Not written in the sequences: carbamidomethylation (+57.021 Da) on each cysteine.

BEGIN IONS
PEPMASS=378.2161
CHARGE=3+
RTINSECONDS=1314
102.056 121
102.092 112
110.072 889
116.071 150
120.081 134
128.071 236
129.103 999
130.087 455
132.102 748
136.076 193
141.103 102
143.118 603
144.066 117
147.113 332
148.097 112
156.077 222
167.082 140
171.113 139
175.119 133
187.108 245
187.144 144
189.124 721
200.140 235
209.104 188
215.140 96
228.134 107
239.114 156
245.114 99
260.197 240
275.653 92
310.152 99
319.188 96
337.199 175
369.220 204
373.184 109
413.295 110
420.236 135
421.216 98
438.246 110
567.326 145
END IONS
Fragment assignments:
m/z 147.11: y_1+ +K
m/z 260.20: y_2+ +I
m/z 187.14: y_3++ +I
m/z 373.18: b_3+ +DTR
m/z 129.10: y_1-H2O+
m/z 130.09: y_1-NH3+
Top candidate: DTRATTNIIK
Estimated confidence: very likely, 85%
PTMs: none
Elemental formula: C47H85N15O17
Monoisotopic mass: 1131.6248 Da
Mass error: +1.5 ppm
Intensity explained: 24%
Bonds covered: 4 of 9
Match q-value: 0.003
Source protein: H15 domain-containing protein (A0A1I8J307)
Protein positions: 33-42
Protein's organism: Macrostomum lignano
Observed mass: 1131.626 Da
Peptide ends: one end was not made by the enzyme
Order not shown by the fragments: D1-R3, A4-N7

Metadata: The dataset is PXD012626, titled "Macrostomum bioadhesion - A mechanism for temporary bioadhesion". Species: Macrostomum lignano. Sample details: strain: DV1; material: tail tissue; extract: deglycosylated. Enzymatic digestion was performed using Lys-N. Fragmentation by HCD; spectra measured on Q Exactive.